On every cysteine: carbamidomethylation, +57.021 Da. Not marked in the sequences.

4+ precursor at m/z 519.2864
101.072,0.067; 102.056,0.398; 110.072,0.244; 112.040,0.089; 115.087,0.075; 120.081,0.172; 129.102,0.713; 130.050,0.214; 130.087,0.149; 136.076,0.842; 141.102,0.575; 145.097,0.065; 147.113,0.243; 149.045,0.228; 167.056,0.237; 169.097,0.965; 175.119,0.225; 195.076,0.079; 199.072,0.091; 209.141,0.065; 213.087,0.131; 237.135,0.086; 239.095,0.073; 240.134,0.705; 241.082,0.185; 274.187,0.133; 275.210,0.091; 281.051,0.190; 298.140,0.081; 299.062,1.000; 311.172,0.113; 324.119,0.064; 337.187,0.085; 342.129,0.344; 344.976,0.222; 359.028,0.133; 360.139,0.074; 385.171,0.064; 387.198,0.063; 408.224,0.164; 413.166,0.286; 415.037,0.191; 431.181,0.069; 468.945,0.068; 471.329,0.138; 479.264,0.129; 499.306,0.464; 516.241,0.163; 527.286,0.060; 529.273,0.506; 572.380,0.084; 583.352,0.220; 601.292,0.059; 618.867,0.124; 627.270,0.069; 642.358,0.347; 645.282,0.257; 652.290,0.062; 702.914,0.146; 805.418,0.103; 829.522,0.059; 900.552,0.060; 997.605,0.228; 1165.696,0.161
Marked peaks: 147.113: y1 | 275.210: y2 | 471.329: y4 | 572.380: y5 | 829.522: y7 | 900.552: y8 | 997.605: y9 | 499.306: y9 2+ | 1165.696: y11 | 583.352: y11 2+ | 618.867: y12 2+ | 702.914: y14 2+ | 468.945: y14 3+ | 130.050: b1 | 360.139: b3 | 431.181: b4 | 129.102: y1-H2O | 130.087: y1-NH3 | 241.082: b2-H2O | 342.129: b3-H2O | 413.166: b4-H2O | 652.290: b7-H2O | 102.056: a1 | 240.134: internal APA | 298.140: internal PAE | 311.172: internal APAA | 337.187: internal PAAP | 408.224: internal PAAPA | 479.264: internal PAAPAA | 527.286: internal PAEKT
Best hit: [Acetyl]-SETAPAAPAAPAPAEKTPVKK, 99%
PTMs: acetylation on the N-terminus
Formula: C92H152N24O30
Precursor mass error: +2.8 ppm
Explained intensity: 43%
Cleavages seen: 13 of 20
Protein match: Histone H1.4 (H1-4, P10412)
Protein positions: 2-22
Stretches of unproven order: E2-T3, P5-A7, P8-A9, P11-A12, E15-K16, P18-V19

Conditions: The sample under study is from Homo sapiens. The sample: material: peripheral blood mononuclear cells; treatment: untreated control; extract: nuclear proteins; method: Q Exactive LC-MS/MS. The enzyme used for digestion was trypsin. Fragmentation type: HCD.